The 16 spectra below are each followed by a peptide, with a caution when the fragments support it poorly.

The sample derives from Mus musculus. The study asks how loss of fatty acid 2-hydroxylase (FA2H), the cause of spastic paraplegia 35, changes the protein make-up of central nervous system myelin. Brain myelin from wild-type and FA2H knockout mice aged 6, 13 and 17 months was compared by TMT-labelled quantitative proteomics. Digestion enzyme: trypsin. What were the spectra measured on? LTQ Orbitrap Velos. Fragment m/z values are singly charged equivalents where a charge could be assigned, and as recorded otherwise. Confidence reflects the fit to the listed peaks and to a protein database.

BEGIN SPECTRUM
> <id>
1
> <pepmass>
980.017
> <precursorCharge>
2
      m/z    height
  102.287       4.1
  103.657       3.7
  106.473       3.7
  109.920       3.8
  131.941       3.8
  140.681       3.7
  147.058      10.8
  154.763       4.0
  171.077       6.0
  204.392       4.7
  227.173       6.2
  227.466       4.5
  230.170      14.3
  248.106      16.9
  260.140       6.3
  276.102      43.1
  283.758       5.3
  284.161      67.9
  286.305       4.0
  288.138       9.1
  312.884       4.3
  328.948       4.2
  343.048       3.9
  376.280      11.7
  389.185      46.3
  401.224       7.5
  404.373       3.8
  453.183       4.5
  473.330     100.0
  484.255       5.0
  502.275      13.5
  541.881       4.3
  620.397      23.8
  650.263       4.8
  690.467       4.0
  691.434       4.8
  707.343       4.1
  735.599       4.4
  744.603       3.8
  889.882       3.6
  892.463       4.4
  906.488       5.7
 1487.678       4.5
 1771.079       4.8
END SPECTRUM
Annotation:
y1 376.28
y2 473.33
y3 620.40
y4 691.43
b2 276.10
b3 389.19
b4 502.28
b4-H2O 484.26
a2 248.11
int C[Propionamide]L 288.14
int C[Propionamide]LL 401.22
tag ion 230.17
Match: TC[Propionamide]LLIC[Propionamide]YTTNAFPK[TMT6plex]
Probability correct: 0.99
Not ruled out: n/a
Chemical formula: C86[13C]4H144N19[15N]O24S2
Calculated mass: 1958.0208 Da
Explained intensity: 58%
Cleavages seen: 7 of 13
Species: Mus musculus
Residues whose order the peaks leave open: T1-C2, I5-N10

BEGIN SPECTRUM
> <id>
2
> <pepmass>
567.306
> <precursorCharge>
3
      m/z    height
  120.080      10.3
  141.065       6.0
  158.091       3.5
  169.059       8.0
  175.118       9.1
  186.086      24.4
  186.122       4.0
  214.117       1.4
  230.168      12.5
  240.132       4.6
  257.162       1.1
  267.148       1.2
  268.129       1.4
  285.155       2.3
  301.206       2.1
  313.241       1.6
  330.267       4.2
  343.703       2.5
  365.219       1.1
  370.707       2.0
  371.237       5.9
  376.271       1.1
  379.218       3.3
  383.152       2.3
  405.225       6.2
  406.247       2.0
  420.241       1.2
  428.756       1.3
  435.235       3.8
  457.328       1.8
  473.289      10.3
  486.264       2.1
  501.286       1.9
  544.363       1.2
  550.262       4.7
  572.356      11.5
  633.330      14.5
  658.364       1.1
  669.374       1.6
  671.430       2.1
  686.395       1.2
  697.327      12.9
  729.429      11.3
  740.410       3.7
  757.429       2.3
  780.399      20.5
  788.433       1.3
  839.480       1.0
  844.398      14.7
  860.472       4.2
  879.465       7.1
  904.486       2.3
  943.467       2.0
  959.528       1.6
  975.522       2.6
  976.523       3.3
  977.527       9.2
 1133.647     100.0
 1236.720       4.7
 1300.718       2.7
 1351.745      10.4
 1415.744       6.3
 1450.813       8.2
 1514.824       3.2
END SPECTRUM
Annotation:
y1 175.12
y3 435.24
y4 550.26
y5 697.33
y6 844.40
y7 943.47
y8 1300.72
y9 1415.74
y10 1514.82
b2 186.09
b3 285.16
b5 757.43
b5 2+ 379.22
b6 2+ 428.76
b9 2+ 633.33
y3-CH4SO 371.24
y4-CH4SO 486.26
y6-CH4SO 780.40
y7-CH4SO 879.47
y8-CH4SO 1236.72
y9-CH4SO 1351.75
y10-CH4SO 1450.81
b2-NH3 169.06
b3-H2O 267.15
b3-NH3 268.13
b4-NH3 383.15
b5-NH3 740.41
b5-NH3 2+ 370.71
b6-NH3 839.48
b6-NH3 2+ 420.24
a2 158.09
a3 257.16
int VDK[TMT6plex] 572.36
int NVDK[TMT6plex] 686.40
imm F 120.08
tag ion 230.17
Match: ANVDK[TMT6plex]VFFDLM[Oxidation]R
Probability correct: 0.99
Not ruled out: n/a
Chemical formula: C74[13C]4H123N18[15N]O21S
Calculated mass: 1698.8966 Da
Explained intensity: 54%
Cleavages seen: 9 of 11
Residues whose order the peaks leave open: A1-N2, L10-M11

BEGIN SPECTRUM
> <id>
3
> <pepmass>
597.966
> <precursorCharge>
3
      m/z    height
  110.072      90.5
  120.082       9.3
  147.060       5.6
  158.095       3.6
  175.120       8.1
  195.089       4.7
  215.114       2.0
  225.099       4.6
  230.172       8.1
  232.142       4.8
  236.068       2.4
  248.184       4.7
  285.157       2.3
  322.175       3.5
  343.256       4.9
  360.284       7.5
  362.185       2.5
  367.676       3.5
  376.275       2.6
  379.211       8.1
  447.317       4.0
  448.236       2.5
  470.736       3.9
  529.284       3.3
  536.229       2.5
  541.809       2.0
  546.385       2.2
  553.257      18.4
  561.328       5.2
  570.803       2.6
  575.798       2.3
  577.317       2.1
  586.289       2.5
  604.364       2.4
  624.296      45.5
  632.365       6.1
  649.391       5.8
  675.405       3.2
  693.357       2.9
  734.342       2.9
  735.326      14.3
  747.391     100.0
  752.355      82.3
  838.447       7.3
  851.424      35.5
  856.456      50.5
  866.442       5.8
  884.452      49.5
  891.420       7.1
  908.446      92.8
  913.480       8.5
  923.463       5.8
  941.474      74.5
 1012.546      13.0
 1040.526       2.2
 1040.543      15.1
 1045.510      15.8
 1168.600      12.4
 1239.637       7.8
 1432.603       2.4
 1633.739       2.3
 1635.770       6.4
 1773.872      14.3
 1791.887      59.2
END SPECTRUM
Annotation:
y1 175.12
y2 232.14
y3 379.21
y4 553.26
y5 624.30
y6 752.36
y7 851.42
y8 908.45
y9 1045.51
b1 343.26
b2 561.33
b3 632.37
b4 747.39
b5 884.45
b6 941.47
b7 1040.54
b8 1168.60
b9 1239.64
y1-NH3 158.10
y2-NH3 215.11
y3-NH3 362.19
y4-NH3 536.23
y6-NH3 735.33
y8-NH3 891.42
y12-NH3 1432.60
b5-H2O 866.44
b6-H2O 923.46
b8-H2O 2+ 575.80
a3 604.36
a5 856.46
a6 913.48
a7 1012.55
parent 1791.89
int HG 195.09
int GVQ 285.16
imm H 110.07
imm F 120.08
tag ion 230.17
Match: [TMT6plex]-LW[Dioxidation]ADHGVQAC[Propionamide]FGR
Probability correct: 0.90
Not ruled out: n/a
Chemical formula: C76[13C]4H119N22[15N]O22S
Calculated mass: 1790.8725 Da
Explained intensity: 89%
Cleavages seen: 12 of 12
Species: Mus musculus
Residues whose order the peaks leave open: none

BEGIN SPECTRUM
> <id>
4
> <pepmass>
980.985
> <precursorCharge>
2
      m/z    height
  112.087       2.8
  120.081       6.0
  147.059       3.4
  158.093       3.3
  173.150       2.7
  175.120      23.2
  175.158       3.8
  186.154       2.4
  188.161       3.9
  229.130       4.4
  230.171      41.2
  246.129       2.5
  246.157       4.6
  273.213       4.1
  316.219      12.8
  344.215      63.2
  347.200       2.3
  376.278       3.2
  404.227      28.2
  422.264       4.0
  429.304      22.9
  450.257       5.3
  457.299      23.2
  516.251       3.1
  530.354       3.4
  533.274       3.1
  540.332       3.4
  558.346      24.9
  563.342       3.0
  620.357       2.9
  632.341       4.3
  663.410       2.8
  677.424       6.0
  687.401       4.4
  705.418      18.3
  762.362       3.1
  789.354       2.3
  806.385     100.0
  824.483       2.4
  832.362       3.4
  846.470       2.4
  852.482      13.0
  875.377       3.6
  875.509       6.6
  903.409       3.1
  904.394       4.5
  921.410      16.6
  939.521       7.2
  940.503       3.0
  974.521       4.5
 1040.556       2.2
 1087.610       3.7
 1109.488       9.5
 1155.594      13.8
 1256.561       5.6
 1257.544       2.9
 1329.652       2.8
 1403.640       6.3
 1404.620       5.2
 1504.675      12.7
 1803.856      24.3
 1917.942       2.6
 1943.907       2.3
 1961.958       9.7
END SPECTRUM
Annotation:
y1 175.12
y2 246.16
y3 347.20
y4 404.23
y5 533.27
y6 632.34
y7 806.39
y8 921.41
y10 1109.49
y11 1256.56
y12 1403.64
y13 1504.68
b1 344.22
b2 457.30
b3 558.35
b4 705.42
b5 852.48
b6 939.52
b7 1040.56
b8 1155.59
b9 1329.65
y1-NH3 158.09
y2-NH3 229.13
y5-NH3 516.25
y7-NH3 789.35
y8-H2O 903.41
y8-NH3 904.39
b3-H2O 540.33
b4-H2O 687.40
a1 316.22
a2 429.30
a3 530.35
a4 677.42
imm R-NH3 112.09
imm F 120.08
tag ion 230.17
Match: [TMT6plex]-NITFFSTN[Deamidated]C[Propionamide]VEGTAR
Probability correct: 0.99
Not ruled out: n/a
Chemical formula: C82[13C]4H134N21[15N]O28S
Calculated mass: 1959.9563 Da
Explained intensity: 80%
Cleavages seen: 14 of 14
Species: Mus musculus
Residues whose order the peaks leave open: none

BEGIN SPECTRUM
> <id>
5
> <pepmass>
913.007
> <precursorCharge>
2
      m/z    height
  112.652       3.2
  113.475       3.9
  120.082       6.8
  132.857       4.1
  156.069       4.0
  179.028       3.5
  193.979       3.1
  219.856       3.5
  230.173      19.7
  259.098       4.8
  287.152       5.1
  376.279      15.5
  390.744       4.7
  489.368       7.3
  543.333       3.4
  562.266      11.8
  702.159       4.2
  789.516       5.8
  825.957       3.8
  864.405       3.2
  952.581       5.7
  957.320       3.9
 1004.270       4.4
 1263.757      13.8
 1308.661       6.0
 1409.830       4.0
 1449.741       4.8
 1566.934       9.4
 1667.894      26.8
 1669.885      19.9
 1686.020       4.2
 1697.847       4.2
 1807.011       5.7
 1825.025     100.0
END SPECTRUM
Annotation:
y1 376.28
y2 489.37
y5 789.52
y6 952.58
y9 1263.76
y11 1566.93
b2 259.10
b4 562.27
b12 1449.74
parent 1825.03
imm F 120.08
tag ion 230.17
Match: EEFRPTIYSNVIK[TMT6plex]
Probability correct: 0.99
Not ruled out: n/a
Chemical formula: C81[13C]4H134N19[15N]O24
Calculated mass: 1823.9984 Da
Explained intensity: 61%
Cleavages seen: 6 of 12
Species: Mus musculus
Residues whose order the peaks leave open: F3-R4, P5-I7, S9-V11

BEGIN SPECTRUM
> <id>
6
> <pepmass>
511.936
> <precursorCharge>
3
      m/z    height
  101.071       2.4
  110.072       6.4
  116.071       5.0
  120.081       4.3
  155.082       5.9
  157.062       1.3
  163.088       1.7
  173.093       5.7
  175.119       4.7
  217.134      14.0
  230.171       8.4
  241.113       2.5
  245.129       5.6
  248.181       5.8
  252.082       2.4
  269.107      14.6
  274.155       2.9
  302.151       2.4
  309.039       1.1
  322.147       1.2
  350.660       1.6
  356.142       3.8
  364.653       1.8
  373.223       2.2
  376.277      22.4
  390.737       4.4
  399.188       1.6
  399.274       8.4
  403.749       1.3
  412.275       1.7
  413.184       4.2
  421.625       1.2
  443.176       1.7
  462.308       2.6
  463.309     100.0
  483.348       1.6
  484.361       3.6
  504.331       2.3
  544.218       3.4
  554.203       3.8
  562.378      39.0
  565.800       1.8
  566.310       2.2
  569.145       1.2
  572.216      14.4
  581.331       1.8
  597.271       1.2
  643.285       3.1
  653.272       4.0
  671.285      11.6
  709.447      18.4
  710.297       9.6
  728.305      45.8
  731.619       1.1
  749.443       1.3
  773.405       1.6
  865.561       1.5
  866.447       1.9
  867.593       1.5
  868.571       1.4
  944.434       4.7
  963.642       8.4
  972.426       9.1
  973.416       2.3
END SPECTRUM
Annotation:
y1 376.28
y2 463.31
y3 562.38
y4 709.45
b2 269.11
b3 356.14
b4 443.18
b5 572.22
b6 671.29
b7 728.31
b7 2+ 364.65
b8 2+ 413.18
b9 972.43
b5-H2O 554.20
b6-H2O 653.27
b7-H2O 710.30
a2 241.11
a5 544.22
a6 643.29
a9 944.43
int GP 155.08
int PF-CO 217.13
int PF 245.13
int GPF 302.15
imm H 110.07
imm F 120.08
tag ion 230.17
Match: MHSSEVGPFVSK[TMT6plex]
Probability correct: 0.99
Not ruled out: n/a
Chemical formula: C65[13C]4H109N16[15N]O20S
Calculated mass: 1532.7860 Da
Explained intensity: 79%
Cleavages seen: 10 of 11
Species: Mus musculus
Residues whose order the peaks leave open: M1-H2

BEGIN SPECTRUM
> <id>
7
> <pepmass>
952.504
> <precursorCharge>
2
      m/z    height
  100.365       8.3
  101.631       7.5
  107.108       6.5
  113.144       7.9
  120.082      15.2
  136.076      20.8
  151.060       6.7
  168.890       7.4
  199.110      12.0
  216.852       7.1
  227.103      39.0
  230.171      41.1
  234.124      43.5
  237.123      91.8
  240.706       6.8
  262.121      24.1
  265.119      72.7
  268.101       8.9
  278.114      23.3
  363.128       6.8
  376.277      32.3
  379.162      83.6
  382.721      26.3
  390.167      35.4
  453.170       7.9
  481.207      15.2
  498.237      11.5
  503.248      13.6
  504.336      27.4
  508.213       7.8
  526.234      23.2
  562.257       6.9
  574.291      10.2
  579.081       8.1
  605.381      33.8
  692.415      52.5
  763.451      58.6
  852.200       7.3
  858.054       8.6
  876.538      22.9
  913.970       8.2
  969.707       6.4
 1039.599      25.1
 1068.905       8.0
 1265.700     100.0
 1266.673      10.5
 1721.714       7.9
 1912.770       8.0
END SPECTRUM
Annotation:
y1 376.28
y2 504.34
y3 605.38
y4 692.42
y5 763.45
y6 876.54
y7 1039.60
y9 1265.70
b2 265.12
b3 379.16
b4 526.23
b4-H2O 508.21
a2 237.12
a4 498.24
int PE-CO 199.11
int PE 227.10
int NF-CO 234.12
int NF 262.12
int YN 278.11
int PEY 390.17
int LPEY 503.25
int PEYLA 574.29
imm F 120.08
imm Y 136.08
tag ion 230.17
Match: TYNFLPEYLASTQK[TMT6plex]
Probability correct: 0.99
Not ruled out: n/a
Chemical formula: C86[13C]4H135N18[15N]O26
Calculated mass: 1902.9930 Da
Explained intensity: 82%
Cleavages seen: 11 of 13
Species: Mus musculus
Residues whose order the peaks leave open: T1-Y2, P6-E7

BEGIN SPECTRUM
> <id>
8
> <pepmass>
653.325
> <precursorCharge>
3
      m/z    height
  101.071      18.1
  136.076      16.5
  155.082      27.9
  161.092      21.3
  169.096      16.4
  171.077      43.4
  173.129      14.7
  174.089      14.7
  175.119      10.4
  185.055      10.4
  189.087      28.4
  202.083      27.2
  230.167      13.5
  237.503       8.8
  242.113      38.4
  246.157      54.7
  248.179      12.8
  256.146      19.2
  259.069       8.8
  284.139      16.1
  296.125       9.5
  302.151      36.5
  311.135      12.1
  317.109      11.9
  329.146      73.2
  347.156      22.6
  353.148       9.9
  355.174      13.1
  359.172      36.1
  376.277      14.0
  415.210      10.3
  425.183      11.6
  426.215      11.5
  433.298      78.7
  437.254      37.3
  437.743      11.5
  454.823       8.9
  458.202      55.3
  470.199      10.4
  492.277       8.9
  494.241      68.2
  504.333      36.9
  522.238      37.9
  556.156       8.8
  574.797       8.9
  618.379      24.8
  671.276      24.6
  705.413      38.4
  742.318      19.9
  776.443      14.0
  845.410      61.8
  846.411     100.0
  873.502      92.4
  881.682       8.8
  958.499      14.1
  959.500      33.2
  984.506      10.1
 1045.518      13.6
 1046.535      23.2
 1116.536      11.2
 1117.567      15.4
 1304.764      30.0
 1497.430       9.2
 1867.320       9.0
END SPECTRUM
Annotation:
y1 376.28
y2 433.30
y3 504.33
y4 618.38
y5 705.41
y6 776.44
y7 873.50
y7 2+ 437.25
b2 202.08
b3 317.11
b6 671.28
b7 742.32
y8-H2O 2+ 492.28
b2-NH3 185.06
a2 174.09
int PWAA 426.22
imm Q 101.07
Match: NSDPWAASQQPASNAGK[TMT6plex]
Probability correct: 0.99
Not ruled out: n/a
Chemical formula: C80[13C]4H129N24[15N]O29
Calculated mass: 1956.9493 Da
Explained intensity: 30%
Cleavages seen: 11 of 16
Species: Mus musculus
Residues whose order the peaks leave open: N1-S2, P4-A6, S8-Q10

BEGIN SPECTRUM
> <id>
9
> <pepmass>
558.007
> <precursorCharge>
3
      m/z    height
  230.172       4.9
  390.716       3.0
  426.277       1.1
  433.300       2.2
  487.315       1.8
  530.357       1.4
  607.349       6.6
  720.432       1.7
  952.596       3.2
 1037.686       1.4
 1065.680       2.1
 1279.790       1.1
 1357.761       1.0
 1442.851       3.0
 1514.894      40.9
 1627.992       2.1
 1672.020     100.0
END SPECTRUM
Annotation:
y2 433.30
y3 607.35
y4 720.43
y7 1279.79
b3 2+ 426.28
b4 952.60
b5 1065.68
a5 1037.69
parent 1672.02
tag ion 230.17
Match: [TMT6plex]-YK[TMT6plex]TTIC[Propionamide]GK[TMT6plex]
Probability correct: 0.90
Not ruled out: n/a
Chemical formula: C67[13C]12H133N14[15N]3O19S
Calculated mass: 1670.9998 Da
Explained intensity: 70%
Cleavages seen: 5 of 7
Species: Mus musculus
Residues whose order the peaks leave open: K2-T3, G7-K8

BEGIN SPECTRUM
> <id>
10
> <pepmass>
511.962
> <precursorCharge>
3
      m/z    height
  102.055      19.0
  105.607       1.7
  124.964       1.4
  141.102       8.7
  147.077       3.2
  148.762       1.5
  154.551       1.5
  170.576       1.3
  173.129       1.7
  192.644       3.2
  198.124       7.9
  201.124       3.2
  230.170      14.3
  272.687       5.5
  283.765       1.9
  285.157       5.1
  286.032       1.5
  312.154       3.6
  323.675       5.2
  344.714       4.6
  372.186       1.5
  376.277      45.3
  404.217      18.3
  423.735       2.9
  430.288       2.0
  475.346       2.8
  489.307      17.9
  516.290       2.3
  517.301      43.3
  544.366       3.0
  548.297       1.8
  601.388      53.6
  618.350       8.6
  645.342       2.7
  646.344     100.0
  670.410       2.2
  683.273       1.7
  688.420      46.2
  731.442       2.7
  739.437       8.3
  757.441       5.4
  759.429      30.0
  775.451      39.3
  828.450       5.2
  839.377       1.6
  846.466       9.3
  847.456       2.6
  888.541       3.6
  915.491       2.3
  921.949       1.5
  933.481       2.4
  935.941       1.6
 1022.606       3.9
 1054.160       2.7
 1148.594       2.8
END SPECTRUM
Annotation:
y1 376.28
y2 475.35
y3 544.37
y3 2+ 272.69
y4 601.39
y5 688.42
y5 2+ 344.71
y6 775.45
y7 888.54
b1 404.22
b2 517.30
b3 646.34
b4 759.43
b5 846.47
y5-H2O 670.41
y6-H2O 757.44
b5-H2O 828.45
b6-H2O 915.49
a2 489.31
a3 618.35
int LS-CO 173.13
int LS 201.12
imm E 102.06
tag ion 230.17
Match: [TMT6plex]-C[Propionamide]IELSSGS[Dehydrated]VK[TMT6plex]
Probability correct: 0.90
Not ruled out: n/a
Chemical formula: C61[13C]8H118N14[15N]2O20S
Calculated mass: 1532.8638 Da
Explained intensity: 84%
Cleavages seen: 9 of 9
Species: Mus musculus
Residues whose order the peaks leave open: none

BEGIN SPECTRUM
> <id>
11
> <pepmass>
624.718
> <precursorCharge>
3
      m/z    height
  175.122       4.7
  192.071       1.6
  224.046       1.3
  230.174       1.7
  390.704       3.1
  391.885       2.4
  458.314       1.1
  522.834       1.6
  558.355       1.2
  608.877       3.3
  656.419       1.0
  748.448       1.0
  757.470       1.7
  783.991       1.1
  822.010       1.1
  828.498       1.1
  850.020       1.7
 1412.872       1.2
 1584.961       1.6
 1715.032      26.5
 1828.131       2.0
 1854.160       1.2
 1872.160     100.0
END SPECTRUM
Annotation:
y1 175.12
y6 656.42
y7 757.47
y8 828.50
b4 2+ 458.31
b5 2+ 522.83
b6 2+ 558.36
b7 2+ 608.88
b9 1412.87
b11 1584.96
parent 1872.16
tag ion 230.17
Match: [TMT6plex]-KK[TMT6plex]AEEATPVTALR
Probability correct: 0.55
Not ruled out: K[TMT6plex]K[TMT6plex]AEEATPVTALR (0.35)

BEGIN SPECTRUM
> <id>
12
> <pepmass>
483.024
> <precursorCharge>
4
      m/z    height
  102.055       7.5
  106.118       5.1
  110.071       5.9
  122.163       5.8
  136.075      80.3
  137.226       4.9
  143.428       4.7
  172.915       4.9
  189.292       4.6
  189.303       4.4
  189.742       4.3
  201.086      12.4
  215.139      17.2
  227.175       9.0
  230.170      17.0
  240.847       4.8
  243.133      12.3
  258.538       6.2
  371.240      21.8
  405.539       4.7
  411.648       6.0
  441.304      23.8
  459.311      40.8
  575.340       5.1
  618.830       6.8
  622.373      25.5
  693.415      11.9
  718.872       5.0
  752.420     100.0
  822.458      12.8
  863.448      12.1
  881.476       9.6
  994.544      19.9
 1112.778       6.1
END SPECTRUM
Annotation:
y3 371.24
y6 752.42
y7 881.48
y8 994.54
y10 2+ 618.83
b2 459.31
b3 622.37
b4 693.42
b5 822.46
y7-H2O 863.45
b2-H2O 441.30
int AE 201.09
int EI-CO 215.14
int IL 227.18
int EI 243.13
imm E 102.06
imm H 110.07
imm Y 136.08
tag ion 230.17
Match: K[TMT6plex]TYAEILEPFHPVR
Probability correct: 0.95
Not ruled out: n/a
Chemical formula: C88[13C]4H142N21[15N]O23
Calculated mass: 1928.0723 Da
Explained intensity: 85%
Cleavages seen: 8 of 13
Species: Mus musculus
Residues whose order the peaks leave open: K1-T2, P9-H11, P12-R14

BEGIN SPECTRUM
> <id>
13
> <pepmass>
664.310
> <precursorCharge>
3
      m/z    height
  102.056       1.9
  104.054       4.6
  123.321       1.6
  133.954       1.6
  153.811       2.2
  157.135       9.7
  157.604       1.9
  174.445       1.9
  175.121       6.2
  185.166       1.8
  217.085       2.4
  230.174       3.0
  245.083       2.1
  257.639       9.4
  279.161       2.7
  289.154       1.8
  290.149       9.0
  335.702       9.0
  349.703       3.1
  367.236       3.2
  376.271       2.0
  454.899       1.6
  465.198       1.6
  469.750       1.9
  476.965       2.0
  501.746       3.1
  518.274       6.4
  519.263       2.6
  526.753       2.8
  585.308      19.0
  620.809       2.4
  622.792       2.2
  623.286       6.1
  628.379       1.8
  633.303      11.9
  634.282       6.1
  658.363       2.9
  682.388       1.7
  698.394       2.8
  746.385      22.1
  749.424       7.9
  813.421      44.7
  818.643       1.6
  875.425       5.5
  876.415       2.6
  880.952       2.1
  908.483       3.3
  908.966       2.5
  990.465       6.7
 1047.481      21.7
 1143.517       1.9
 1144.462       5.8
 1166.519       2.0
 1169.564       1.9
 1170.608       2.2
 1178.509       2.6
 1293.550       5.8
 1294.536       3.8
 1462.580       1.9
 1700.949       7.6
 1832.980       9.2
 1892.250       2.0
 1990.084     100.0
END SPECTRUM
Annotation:
y1 175.12
y4 518.27
y5 633.30
y6 746.39
y7 875.43
y8 990.47
y9 1047.48
y11 1293.55
b1 367.24
b2 2+ 257.64
b3 585.31
b4 698.39
b4 2+ 349.70
b5 813.42
b9 2+ 623.29
b5-CH4SO 749.42
int DT 217.09
imm E 102.06
imm M 104.05
tag ion 230.17
Match: [TMT6plex]-HM[Oxidation]ALDMGN[Deamidated]EIDTQNR
Probability correct: 0.85
Not ruled out: [TMT6plex]-HM[Oxidation]ALDMGNEIDTQN[Deamidated]R (0.05)
Chemical formula: C77[13C]4H132N23[15N]O30S2
Calculated mass: 1989.9087 Da
Explained intensity: 45%
Cleavages seen: 12 of 14
Species: Mus musculus
Residues whose order the peaks leave open: T12-N14

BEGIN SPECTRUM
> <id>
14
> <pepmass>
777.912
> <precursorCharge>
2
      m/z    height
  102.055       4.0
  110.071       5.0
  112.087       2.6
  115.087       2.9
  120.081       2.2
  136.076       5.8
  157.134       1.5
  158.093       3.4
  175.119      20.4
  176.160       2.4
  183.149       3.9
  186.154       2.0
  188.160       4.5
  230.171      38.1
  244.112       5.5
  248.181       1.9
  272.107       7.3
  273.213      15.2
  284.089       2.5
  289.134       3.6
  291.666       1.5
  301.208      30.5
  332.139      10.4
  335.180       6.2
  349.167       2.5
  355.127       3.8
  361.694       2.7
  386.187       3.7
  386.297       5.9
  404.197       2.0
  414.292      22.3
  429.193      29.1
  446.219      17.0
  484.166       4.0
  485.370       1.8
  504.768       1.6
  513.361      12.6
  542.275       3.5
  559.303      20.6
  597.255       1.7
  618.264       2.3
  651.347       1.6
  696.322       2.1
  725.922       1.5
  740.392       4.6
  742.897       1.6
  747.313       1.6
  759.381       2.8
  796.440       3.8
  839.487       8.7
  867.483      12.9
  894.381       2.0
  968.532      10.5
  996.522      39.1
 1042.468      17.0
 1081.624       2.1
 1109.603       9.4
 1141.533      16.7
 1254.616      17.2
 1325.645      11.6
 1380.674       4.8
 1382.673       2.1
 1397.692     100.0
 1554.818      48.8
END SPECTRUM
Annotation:
y1 175.12
y2 349.17
y3 446.22
y4 559.30
y6 759.38
y9 1042.47
y10 1141.53
y11 1254.62
b1 301.21
b2 414.29
b3 513.36
b6 796.44
b7 867.48
b8 996.52
b9 1109.60
y1-NH3 158.09
y2-NH3 332.14
y3-NH3 429.19
y4-NH3 542.28
a1 273.21
a2 386.30
a3 485.37
a7 839.49
a8 968.53
parent 1554.82
int PC[Propionamide]-CO 244.11
int PC[Propionamide] 272.11
int GD[Dehydrated]E 284.09
int GD[Dehydrated]EA 355.13
imm E 102.06
imm R-NH3 112.09
tag ion 230.17
Match: [TMT6plex]-ALVGD[Dehydrated]EAELPC[Propionamide]R
Probability correct: 0.65
Not ruled out: [TMT6plex]-ALVGDE[Dehydrated]AELPC[Propionamide]R (0.20)
Species: Mus musculus

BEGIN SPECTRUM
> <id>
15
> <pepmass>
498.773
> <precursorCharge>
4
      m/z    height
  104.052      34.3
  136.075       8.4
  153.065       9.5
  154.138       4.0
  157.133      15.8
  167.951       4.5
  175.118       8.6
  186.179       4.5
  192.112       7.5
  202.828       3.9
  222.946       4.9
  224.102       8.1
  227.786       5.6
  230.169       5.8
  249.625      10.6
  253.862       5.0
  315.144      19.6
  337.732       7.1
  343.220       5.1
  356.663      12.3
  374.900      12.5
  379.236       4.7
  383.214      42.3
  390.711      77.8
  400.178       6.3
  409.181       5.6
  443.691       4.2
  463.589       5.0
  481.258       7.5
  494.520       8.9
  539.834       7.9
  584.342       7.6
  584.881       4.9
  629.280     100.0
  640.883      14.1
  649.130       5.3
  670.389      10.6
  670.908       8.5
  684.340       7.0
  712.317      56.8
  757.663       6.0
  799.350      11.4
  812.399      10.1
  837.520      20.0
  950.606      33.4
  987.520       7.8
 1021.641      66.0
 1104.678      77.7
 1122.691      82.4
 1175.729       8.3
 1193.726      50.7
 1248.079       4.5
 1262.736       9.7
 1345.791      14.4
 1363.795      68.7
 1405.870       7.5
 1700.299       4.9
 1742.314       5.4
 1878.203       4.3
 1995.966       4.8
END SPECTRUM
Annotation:
y1 175.12
y3 383.21
y3 2+ 192.11
y4 2+ 249.63
y5 629.28
y5 2+ 315.14
y6 712.32
y6 2+ 356.66
y7 799.35
y7 2+ 400.18
b2 2+ 337.73
b3 837.52
b4 950.61
b5 1021.64
b6 1122.69
b7 1193.73
b8 2+ 640.88
b9 1363.80
b6-H2O 1104.68
b8-H2O 1262.74
b9-H2O 1345.79
parent-NH3 4+ 494.52
imm M 104.05
imm Y 136.08
tag ion 230.17
Match: [TMT6plex]-SK[TMT6plex]YLATAST[Dehydrated]MDHAR
Probability correct: 0.90
Not ruled out: n/a
Chemical formula: C81[13C]8H144N22[15N]2O25S
Calculated mass: 1991.0664 Da
Explained intensity: 72%
Cleavages seen: 11 of 13
Species: Mus musculus
Residues whose order the peaks leave open: S1-K2, H12-A13

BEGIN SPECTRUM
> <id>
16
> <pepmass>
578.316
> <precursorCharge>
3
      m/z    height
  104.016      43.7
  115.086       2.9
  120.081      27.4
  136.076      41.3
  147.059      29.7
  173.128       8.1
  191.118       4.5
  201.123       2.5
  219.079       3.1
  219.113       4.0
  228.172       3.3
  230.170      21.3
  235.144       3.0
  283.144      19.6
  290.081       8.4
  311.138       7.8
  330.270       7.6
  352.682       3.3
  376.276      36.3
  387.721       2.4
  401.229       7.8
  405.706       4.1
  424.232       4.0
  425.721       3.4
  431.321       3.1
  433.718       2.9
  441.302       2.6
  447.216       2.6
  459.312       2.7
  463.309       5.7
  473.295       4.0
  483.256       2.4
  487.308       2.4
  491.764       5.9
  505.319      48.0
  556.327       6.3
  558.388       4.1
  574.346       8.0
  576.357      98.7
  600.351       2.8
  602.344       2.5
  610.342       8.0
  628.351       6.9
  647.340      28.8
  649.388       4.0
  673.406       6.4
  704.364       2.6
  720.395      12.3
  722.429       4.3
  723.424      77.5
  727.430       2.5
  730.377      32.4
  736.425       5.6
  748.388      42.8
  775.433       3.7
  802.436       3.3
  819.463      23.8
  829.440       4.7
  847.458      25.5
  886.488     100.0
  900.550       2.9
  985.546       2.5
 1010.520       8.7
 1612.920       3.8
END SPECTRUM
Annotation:
y1 376.28
y2 505.32
y3 576.36
y4 723.42
y5 886.49
y8 2+ 722.43
b2 290.08
b3 647.34
b4 748.39
b5 847.46
b5 2+ 424.23
b6 1010.52
y2-H2O 487.31
b4-H2O 730.38
b5-H2O 829.44
a1 147.06
a4 720.40
a5 819.46
int TV-CO 173.13
int FA-CO 191.12
int TV 201.12
int FA 219.11
int YF-CO 283.14
int YF 311.14
int K[TMT6plex]T-CO 431.32
int K[TMT6plex]T-H2O 441.30
int K[TMT6plex]T 459.31
int DK[TMT6plex] 473.30
int DK[TMT6plex]TV 673.41
imm F 120.08
imm Y 136.08
tag ion 230.17
Match: C[Propionamide]DK[TMT6plex]TVYFAEK[TMT6plex]
Probability correct: 0.99
Not ruled out: n/a
Chemical formula: C73[13C]8H127N15[15N]2O22S
Calculated mass: 1731.9271 Da
Explained intensity: 81%
Cleavages seen: 8 of 9
Species: Mus musculus
Residues whose order the peaks leave open: C1-D2